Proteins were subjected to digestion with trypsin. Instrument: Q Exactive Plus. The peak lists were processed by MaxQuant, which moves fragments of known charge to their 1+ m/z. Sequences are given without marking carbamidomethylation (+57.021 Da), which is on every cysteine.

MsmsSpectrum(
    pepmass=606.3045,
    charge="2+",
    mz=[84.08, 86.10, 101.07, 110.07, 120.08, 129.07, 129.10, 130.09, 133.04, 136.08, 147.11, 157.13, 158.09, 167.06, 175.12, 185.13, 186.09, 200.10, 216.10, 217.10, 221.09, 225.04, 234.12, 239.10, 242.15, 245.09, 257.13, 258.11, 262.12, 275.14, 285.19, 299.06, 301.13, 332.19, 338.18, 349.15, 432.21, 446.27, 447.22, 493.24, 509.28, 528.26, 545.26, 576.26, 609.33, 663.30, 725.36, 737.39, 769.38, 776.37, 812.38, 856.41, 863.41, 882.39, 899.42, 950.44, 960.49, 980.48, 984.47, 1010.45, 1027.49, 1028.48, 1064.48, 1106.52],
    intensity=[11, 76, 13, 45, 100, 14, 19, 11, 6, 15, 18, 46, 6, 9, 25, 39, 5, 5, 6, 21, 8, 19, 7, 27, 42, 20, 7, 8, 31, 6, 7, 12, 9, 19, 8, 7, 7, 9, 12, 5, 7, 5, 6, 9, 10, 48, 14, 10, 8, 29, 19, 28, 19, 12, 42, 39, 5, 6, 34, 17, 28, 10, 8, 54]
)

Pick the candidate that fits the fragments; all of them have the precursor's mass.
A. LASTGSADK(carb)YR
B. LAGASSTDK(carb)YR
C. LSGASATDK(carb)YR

B.

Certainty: strong
Fragment matches: y1 at 175.12; y2 at 338.18; y3 at 509.28; y5 at 725.36; y6 at 812.38; y7 at 899.42; y9 at 1027.49; b2 at 185.13; b3 at 242.15; y1-NH3 at 158.09; y7-NH3 at 882.39; y9-NH3 at 1010.45; b9-H2O at 856.41; a2 at 157.13; internal-AGA at 200.10; internal-GAS at 216.10; imm. L/I at 86.10; imm. Y at 136.08